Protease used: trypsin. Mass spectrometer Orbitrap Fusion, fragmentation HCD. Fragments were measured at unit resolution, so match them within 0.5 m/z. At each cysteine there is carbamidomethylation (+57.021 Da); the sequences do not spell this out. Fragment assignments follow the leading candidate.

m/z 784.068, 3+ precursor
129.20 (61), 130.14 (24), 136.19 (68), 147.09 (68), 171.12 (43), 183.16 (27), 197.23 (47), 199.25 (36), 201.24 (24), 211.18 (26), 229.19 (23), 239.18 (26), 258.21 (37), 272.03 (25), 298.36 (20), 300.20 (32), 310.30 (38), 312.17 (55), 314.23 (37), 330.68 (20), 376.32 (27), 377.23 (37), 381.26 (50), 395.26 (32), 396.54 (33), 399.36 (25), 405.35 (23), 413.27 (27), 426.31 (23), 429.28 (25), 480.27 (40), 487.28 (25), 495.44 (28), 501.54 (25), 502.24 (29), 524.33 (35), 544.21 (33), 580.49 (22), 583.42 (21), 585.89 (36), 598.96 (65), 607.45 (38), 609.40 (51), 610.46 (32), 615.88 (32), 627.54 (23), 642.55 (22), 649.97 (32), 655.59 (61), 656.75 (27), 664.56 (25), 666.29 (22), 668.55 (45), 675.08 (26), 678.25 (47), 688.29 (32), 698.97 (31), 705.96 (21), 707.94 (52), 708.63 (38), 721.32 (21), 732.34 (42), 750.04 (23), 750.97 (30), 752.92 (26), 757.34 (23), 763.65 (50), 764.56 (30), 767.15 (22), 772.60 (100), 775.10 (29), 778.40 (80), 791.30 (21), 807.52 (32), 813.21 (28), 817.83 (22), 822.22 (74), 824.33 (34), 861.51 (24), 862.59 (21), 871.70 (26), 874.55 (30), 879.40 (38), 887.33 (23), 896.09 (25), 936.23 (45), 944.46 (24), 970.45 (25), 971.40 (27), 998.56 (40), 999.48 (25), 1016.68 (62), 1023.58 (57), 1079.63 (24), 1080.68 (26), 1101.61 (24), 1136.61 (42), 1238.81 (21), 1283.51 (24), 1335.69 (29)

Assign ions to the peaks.
147.09 y1 +K
310.30 y2 +Y
381.26 y3 +A
480.27 y4 +V
609.40 y5 +E
807.52 y7 +VV
1023.58 y9 +SE
1136.61 y10 +L
312.17 b3 +[-17.0265]-QLS
413.27 b4 +T
879.40 b8
664.56 b12^2
707.94 b13^2 +S
772.60 b14^2 +E
822.22 b15^2 +V
871.70 b16^2 +V
936.23 b17^2 +E
896.09 y16-H2O^2
395.26 b4-H2O
861.51 b8-H2O
197.23 a2
136.19 imm(Y)

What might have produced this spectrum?
[-17.0265]-QLSTEVHTHPTLSEVVEVAYK, 0.99

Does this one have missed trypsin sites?
Count: 0.

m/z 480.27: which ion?
m/z 480.27 is assigned as y4, that is, the last 4 residues (VAYK), charge 1+.